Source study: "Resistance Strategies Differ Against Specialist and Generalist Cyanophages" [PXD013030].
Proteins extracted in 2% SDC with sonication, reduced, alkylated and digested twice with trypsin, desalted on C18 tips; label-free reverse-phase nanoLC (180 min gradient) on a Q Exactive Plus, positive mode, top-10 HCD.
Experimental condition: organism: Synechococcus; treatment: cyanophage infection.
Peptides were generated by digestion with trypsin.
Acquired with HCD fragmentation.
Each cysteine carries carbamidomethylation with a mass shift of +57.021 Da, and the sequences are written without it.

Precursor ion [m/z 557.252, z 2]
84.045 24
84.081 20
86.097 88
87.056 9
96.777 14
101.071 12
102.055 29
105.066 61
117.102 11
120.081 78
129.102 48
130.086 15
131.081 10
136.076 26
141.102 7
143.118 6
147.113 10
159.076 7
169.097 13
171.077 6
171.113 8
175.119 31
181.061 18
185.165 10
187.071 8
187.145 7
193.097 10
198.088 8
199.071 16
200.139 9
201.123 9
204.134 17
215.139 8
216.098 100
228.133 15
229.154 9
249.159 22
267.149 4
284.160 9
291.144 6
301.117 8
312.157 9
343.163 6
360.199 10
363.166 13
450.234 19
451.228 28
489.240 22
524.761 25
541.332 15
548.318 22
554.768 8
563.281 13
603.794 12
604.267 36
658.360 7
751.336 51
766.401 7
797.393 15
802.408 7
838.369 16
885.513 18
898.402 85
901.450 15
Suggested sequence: SQFFDEQGR - 99%
Elemental formula: C48H68N14O17
Neutral mass: 1112.489 Da
Marked peaks:
84.045: immonium E-18
101.071: immonium Q
102.055: immonium E
120.081: immonium F
175.119: y1
198.088: b2-18
199.071: b2-17
216.098: b2
360.199: y3
363.166: b3
489.240: y4
604.267: y5
751.336: y6
898.402: y7